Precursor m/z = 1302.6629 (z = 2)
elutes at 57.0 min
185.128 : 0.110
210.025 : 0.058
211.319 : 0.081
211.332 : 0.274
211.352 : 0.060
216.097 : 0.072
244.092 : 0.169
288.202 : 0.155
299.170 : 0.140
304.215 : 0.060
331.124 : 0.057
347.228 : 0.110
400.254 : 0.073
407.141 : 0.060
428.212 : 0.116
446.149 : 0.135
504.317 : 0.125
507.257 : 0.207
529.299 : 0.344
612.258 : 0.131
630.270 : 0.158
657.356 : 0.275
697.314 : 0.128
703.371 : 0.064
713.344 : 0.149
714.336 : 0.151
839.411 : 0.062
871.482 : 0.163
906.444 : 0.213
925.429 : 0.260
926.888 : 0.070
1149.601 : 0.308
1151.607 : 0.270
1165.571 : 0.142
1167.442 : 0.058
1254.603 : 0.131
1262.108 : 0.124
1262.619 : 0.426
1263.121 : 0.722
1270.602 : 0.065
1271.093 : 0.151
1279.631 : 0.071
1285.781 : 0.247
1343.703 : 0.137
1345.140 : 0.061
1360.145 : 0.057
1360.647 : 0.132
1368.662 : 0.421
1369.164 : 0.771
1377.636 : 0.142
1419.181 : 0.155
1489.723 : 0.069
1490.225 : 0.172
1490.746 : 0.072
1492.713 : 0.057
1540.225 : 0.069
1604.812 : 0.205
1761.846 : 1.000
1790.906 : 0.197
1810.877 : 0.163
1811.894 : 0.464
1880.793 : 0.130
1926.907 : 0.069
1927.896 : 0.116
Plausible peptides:
- VGGTEADALSVNFGNSTITLGAPVGEK (confidence 90%)
Molecular formula: C112H182N30O41
Monoisotopic mass: 2603.3079 Da
Error: +1.3 ppm
Bonds covered: 8 of 26
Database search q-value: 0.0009
Source protein: Slr2015 protein (slr2015, P73235)
Protein positions: 139-165
Observed mass: 2603.311 Da
Annotated peaks: 529.299 y5 | 612.258 b7-H2O | 630.270 b7 | 657.356 y7 | 871.482 y9 | 1343.703 y14 | 1490.746 y15 | 1604.812 y16 | 1790.906 y18

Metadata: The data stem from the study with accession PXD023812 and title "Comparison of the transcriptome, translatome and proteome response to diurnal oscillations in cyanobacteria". The sample originates from Synechocystis sp. PCC 6803 substr. GT-I. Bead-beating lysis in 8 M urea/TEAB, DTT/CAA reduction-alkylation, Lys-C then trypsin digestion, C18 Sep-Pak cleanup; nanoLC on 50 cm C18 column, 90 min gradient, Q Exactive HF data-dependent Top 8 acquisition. Conditions of this sample: strain: PCC 6803 substrain GT-I; material: cells; medium: BG-11; setting: turbidostat photobioreactor, artificial day-night light regime, 7% CO2. Digestion of the proteins employed trypsin. The instrument in this experiment was Q Exactive HF; ions were fragmented by HCD.